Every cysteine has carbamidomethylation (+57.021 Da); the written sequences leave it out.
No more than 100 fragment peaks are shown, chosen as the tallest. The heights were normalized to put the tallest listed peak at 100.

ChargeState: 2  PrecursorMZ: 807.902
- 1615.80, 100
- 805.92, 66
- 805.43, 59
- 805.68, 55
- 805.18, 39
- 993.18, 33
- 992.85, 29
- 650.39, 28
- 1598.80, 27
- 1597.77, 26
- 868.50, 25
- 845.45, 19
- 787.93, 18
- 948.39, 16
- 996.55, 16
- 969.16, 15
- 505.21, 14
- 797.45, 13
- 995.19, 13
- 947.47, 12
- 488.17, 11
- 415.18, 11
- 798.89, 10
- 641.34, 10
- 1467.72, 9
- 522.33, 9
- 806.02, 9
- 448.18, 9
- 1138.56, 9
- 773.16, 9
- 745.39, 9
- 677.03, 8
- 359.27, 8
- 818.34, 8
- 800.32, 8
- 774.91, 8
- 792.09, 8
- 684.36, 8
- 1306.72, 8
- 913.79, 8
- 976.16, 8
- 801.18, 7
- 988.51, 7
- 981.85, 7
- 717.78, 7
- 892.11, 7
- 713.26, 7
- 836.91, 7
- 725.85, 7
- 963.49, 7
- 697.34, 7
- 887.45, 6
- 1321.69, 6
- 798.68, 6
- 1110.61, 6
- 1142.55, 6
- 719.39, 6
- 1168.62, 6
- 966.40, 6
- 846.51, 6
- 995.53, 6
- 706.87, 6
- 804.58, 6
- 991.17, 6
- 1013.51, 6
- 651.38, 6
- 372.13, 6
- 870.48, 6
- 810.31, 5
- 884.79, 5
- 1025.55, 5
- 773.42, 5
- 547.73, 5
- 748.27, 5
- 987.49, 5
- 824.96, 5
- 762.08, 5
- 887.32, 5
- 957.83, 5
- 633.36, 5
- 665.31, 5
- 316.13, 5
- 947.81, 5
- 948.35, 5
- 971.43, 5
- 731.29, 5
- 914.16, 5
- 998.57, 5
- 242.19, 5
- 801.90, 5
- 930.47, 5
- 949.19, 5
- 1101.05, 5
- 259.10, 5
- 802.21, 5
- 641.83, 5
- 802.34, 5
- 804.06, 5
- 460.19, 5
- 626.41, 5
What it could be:
  FGENGNQAFQYVIK: 0.99
Molecular formula: C74H107N19O22 | Bonds covered: 10 of 13 | Protein match: Multidrug transporter AcrB (BKM63_20015, A0A1J7BNS7) | Location: 220-233 | Observed mass: 1613.789 Da
Marked peaks:
- 359.27: y3
- 522.33: y4
- 650.39: y5
- 797.45: y6
- 868.50: y7
- 996.55: y8
- 1110.61: y9
- 641.34: y11^2+
- 1467.72: y13
- 448.18: b4
- 505.21: b5
- 818.34: b8
- 242.19: y2-H2O
- 633.36: y5-NH3
- 697.34: y12-NH3^2+
- 725.85: y13-NH3^2+
- 316.13: b3-H2O
- 488.17: b5-NH3
- 800.32: b8-H2O
- 948.39: b9-NH3
- 798.89: precursor-H2O^2+

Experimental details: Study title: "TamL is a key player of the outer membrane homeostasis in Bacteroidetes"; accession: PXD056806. The sample was sourced from Flavobacterium johnsoniae. Recorded for this sample: medium: CYE medium. Enzyme used for proteolysis: trypsin. Instrument for these spectra: timsTOF Pro.